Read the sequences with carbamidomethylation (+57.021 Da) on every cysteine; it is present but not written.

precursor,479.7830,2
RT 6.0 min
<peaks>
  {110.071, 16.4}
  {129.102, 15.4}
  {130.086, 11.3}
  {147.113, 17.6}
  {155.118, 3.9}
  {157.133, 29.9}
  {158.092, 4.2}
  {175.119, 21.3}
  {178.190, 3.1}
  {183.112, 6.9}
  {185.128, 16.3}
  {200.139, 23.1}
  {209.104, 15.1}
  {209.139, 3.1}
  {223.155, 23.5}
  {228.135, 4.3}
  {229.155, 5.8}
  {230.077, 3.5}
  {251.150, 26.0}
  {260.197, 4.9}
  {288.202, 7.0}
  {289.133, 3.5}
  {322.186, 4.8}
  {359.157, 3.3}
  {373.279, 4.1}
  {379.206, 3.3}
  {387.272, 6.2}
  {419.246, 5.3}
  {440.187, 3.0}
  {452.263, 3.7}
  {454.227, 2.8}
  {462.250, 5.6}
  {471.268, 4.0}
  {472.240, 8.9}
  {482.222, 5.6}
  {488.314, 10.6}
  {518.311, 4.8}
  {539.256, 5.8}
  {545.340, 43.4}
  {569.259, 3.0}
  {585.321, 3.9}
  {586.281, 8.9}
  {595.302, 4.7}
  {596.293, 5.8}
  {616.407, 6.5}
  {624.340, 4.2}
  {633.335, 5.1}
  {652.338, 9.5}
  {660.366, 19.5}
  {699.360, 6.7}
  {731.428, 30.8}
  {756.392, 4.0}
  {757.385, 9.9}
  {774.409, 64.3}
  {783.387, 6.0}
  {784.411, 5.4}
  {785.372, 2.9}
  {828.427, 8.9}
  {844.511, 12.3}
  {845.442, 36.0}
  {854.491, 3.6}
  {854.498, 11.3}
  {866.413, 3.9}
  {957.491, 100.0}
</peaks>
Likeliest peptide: NLDKDILK 99%
Mods: none | Elemental formula: C42H75N11O14 | Calculated mass: 957.5495 Da | Precursor error: +2.0 ppm | Stretches of unproven order: none
Fragment matches:
147.11 → y1
260.20 → y2
373.28 → y3
488.31 → y4
616.41 → y5
731.43 → y6
844.51 → y7
228.14 → b2
586.28 → b5
699.36 → b6
129.10 → y1-H2O
130.09 → y1-NH3
454.23 → b4-NH3
569.26 → b5-NH3
200.14 → a2
471.27 → precursor-NH3 2+

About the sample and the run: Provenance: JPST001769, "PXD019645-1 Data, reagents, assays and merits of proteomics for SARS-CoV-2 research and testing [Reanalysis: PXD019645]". Enzymatic digestion was performed using trypsin. These spectra were measured on Orbitrap Fusion Lumos.